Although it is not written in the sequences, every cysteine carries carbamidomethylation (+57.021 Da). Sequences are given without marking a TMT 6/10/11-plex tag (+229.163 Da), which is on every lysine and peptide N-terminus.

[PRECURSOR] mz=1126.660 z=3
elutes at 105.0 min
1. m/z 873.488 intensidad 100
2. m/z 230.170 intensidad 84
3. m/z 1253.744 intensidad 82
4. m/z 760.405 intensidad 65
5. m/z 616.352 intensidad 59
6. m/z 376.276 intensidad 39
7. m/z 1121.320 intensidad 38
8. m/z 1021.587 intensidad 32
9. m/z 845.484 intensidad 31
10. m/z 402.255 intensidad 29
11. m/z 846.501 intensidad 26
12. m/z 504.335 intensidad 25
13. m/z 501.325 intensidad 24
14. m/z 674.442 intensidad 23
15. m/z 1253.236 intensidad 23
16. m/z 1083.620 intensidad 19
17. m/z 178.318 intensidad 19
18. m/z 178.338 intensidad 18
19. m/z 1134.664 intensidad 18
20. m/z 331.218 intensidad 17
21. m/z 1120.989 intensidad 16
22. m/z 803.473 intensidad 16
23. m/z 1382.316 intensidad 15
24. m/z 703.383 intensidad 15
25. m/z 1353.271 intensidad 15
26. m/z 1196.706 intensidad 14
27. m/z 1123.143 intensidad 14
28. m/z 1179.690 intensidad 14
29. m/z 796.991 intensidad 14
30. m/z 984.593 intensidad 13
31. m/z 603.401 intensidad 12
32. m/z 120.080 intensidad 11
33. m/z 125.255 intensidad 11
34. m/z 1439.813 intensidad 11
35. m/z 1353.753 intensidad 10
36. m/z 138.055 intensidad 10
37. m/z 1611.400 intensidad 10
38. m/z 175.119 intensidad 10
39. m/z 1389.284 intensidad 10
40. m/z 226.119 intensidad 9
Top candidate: TAVDSGIPLLTNFQVTKLFAEAVQK
Estimated probability: 0.99
PTMs: only the fixed ones; Molecular formula: C147[13C]12H260N33[15N]3O43; Monoisotopic mass: 3376.9579 Da; Bond coverage: 17 of 24; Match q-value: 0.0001; Source protein: Carbamoyl-phosphate synthase [ammonia], mitochondrial (CPS1, P31327); Protein positions: 1455-1479; Observed mass: 3376.958 Da
Assignments: {"376.276": "y1", "504.335": "y2", "603.401": "y3", "674.442": "y4", "803.473": "y5", "1021.587": "y7", "1134.664": "y8", "796.991": "y10++", "1253.236": "y18++", "331.218": "b1", "402.255": "b2", "501.325": "b3", "616.352": "b4", "703.383": "b5", "760.405": "b6", "873.488": "b7", "1083.620": "b9", "1196.706": "b10", "1120.989": "p-NH3+++", "120.080": "imm. F", "230.170": "tag ion", "1121.320": "p-NH3+++ isotope"}

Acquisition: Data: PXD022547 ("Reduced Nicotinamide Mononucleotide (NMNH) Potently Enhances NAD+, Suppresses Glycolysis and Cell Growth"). This one is from Homo sapiens. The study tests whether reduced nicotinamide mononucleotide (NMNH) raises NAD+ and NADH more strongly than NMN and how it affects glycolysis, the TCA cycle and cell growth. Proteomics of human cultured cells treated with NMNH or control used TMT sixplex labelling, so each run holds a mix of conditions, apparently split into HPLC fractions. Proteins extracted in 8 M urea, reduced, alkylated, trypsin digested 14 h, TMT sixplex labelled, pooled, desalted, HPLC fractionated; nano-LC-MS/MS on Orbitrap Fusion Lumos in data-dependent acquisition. Recorded for this sample: material: cultured cells. Protease used: trypsin. Acquisition details: instrument Orbitrap Fusion Lumos, fragmentation HCD.